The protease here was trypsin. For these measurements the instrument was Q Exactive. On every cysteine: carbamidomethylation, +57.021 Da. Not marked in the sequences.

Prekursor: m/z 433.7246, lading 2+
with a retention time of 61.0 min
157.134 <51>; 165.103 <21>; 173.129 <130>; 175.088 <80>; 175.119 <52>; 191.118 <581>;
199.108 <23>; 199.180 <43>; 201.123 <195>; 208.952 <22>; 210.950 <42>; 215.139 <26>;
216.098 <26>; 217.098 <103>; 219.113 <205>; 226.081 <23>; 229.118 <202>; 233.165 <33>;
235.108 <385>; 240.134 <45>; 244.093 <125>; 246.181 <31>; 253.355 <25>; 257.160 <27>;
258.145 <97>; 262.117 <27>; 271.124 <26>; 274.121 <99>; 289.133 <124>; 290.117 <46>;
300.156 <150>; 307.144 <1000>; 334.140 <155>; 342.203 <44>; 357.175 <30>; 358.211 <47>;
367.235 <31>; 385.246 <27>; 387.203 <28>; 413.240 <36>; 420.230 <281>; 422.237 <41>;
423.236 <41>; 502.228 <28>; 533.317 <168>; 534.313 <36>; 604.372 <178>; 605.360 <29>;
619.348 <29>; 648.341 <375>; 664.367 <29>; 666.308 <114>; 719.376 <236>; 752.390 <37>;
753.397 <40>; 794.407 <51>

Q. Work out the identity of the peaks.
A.
m/z 191.118: a(2)
m/z 201.123: internal DL-CO
m/z 219.113: b(2)
m/z 229.118: internal DL
m/z 274.121: internal IC
m/z 289.133: y(2)-H2O
m/z 290.117: y(2)-NH3
m/z 300.156: internal ADL
m/z 307.144: y(2)
m/z 334.140: b(3)
m/z 342.203: internal DLI
m/z 413.240: internal ADLI
m/z 420.230: y(3)
m/z 533.317: y(4)
m/z 648.341: y(5)
m/z 719.376: y(6)

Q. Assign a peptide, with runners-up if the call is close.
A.
* FADLICK 99%

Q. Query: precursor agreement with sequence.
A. Error in ppm: -2.5 (calculated m/z 433.7257).

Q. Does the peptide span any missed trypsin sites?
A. No missed cleavages.

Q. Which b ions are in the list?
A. b2 and b3.